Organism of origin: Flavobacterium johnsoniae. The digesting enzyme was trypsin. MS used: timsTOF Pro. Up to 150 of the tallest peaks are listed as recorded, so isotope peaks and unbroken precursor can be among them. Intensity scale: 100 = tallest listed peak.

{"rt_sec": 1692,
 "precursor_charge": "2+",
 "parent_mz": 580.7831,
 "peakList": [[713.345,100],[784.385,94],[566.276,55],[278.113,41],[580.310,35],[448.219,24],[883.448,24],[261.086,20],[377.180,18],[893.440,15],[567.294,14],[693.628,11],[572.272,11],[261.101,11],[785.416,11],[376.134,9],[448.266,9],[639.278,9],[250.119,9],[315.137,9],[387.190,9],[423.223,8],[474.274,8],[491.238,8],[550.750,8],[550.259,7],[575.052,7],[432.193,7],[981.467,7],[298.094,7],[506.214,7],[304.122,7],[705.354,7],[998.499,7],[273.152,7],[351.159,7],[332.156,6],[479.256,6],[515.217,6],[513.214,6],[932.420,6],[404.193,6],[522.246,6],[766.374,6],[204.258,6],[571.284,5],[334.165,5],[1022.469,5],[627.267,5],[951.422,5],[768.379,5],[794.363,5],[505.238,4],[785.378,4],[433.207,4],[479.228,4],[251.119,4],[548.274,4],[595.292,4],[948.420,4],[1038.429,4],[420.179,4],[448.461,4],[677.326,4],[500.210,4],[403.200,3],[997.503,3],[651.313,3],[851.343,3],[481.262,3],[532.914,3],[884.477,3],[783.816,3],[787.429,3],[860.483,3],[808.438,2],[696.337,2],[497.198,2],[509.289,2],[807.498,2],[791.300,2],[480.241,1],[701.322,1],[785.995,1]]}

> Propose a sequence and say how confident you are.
{"YNVAFSGSTSK": "almost certain, 99%"}

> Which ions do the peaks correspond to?
566.276	y6
713.345	y7
784.385	y8
883.448	y9
997.503	y10
278.113	b2
377.180	b3
448.219	b4
595.292	b5
548.274	y6-H2O
766.374	y8-H2O
261.086	b2-NH3
250.119	a2
567.294	a5
572.272	precursor-NH3++

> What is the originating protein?
SusC-like TonB-dependent receptor (Fjoh_3802, A5FDB2), residues 453 to 463.

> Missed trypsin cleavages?
None present.

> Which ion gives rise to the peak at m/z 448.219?
m/z 448.219 is due to b4, that is, the first 4 residues (YNVA), charge 1+.